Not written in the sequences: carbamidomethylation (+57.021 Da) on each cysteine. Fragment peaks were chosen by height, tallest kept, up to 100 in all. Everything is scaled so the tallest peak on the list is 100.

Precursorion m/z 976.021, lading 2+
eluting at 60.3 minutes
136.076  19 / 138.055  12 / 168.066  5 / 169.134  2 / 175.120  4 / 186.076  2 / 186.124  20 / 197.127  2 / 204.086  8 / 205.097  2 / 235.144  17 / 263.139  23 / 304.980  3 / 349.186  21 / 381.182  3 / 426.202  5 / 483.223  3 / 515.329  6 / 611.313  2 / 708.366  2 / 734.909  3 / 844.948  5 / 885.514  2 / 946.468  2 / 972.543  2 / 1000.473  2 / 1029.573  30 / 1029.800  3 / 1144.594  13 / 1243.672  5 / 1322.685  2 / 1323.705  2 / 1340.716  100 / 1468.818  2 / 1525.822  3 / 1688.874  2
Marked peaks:
Imm-Y	136.076
int. PV-CO	169.134
y1	175.120
int. GK	186.124
int. PV	197.127
a2	235.144
b2	263.139
int. YGK	349.186
b3	426.202
b4	483.223
y4	515.329
b5	611.313
b6	708.366
y14^2	734.909
y16^2	844.948
y8	885.514
y9	972.543
y10	1029.573
y11	1144.594
y12	1243.672
y13-H2O	1322.685
y13-NH3	1323.705
y13	1340.716
y14	1468.818
y15	1525.822
y16	1688.874
Best candidate: YVYGKPVDGSAGLEINIR, probability 99%
Modifications: none
Monoisotopic mass: 1950.0211 Da
Explained intensity: 88%
Order not fixed by the main ion series: Y1-V2, A11-E14, I15-I17

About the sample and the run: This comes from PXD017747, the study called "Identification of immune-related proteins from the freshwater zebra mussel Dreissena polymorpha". The material is from Dreissena polymorpha. The digesting enzyme was trypsin. Acquisition instrument: Q Exactive HF.